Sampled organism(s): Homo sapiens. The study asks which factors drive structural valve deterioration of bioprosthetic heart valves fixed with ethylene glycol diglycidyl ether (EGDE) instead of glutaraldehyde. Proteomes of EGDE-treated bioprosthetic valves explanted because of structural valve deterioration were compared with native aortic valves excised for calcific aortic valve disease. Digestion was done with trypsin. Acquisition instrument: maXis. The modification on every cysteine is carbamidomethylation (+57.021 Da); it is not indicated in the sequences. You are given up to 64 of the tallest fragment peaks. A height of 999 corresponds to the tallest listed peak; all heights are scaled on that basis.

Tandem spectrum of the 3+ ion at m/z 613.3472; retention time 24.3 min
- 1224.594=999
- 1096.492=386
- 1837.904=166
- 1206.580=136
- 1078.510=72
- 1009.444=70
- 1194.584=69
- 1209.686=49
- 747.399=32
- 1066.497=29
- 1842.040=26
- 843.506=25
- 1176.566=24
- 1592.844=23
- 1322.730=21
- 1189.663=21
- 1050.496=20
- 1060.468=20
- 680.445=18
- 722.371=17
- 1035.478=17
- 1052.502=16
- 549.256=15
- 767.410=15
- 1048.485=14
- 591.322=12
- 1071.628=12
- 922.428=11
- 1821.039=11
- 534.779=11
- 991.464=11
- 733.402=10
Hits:
  RPLSLLYLDHNGNVVK (confidence 0.90)
Calculated mass: 1837.0210 Da
Intensity explained: 6%
Backbone bonds with an ion: 6 of 15
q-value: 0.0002
Protein's organism: Homo sapiens
Observed mass: 1837.020 Da
Annotation:
680.445	b6+
747.399	b13++
767.410	y7+
843.506	b7+
1071.628	b9+
1322.730	b11+
1592.844	b14+